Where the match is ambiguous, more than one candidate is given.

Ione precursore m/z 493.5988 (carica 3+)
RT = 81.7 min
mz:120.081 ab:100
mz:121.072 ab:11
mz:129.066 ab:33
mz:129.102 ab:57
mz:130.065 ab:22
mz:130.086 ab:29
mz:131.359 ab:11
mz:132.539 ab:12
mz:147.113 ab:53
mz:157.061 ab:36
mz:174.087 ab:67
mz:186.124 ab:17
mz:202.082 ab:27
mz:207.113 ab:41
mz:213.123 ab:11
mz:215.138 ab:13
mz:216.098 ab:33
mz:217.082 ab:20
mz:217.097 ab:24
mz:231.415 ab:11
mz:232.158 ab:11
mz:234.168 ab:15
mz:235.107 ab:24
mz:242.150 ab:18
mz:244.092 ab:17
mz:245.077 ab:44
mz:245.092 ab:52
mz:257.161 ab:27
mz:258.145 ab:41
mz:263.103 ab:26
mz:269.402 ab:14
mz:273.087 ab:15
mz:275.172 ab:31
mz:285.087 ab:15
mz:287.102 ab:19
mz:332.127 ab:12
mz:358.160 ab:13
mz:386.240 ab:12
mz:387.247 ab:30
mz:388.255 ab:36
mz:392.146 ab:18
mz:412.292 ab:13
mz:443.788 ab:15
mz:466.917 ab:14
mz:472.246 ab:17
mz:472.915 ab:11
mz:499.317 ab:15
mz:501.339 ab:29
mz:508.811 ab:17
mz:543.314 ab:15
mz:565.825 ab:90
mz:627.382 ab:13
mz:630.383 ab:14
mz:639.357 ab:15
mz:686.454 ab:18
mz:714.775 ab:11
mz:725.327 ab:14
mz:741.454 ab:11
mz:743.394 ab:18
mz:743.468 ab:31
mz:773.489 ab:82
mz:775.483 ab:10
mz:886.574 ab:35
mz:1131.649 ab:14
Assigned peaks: y1 +K = 147.113, y2 +Q = 275.172, y3 +I = 388.255, y4 +I = 501.339, y5 +K(cam) = 686.454, y6 +S = 773.489, y6(2+) = 387.247, y7 +L = 886.574, y7(2+) = 443.788, y9(2+) +DE = 565.825, y10(2+) +F = 639.357, b2 +NS = 202.082, y1-H2O = 129.102, y1-NH3 = 130.086, y2-H2O = 257.161, y2-NH3 = 258.145, b3-NH3 = 332.127, a2 = 174.087, SF-CO internal = 207.113, DE-CO internal = 217.082, SF-H2O internal = 217.097, SF internal = 235.107, IQ internal = 242.150, DE internal = 245.077, FD internal = 263.103, DEL internal = 358.160, LSK(cam) internal = 386.240, FDE internal = 392.146, K(cam)II internal = 412.292, F immonium = 120.081
First choice: NSFDELSK(cam)IIQK
Confidence in the match: 90%
Chemical formula: C65H107N17O22
Error: -2.1 ppm
Matched intensity: 64%
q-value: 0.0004
Precursor neutral mass: 1477.775 Da
Residues whose order the peaks leave open: N1-S2, D4-E5

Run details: Protease for the digest: trypsin. How were the spectra acquired? On Orbitrap Exploris 480, using HCD.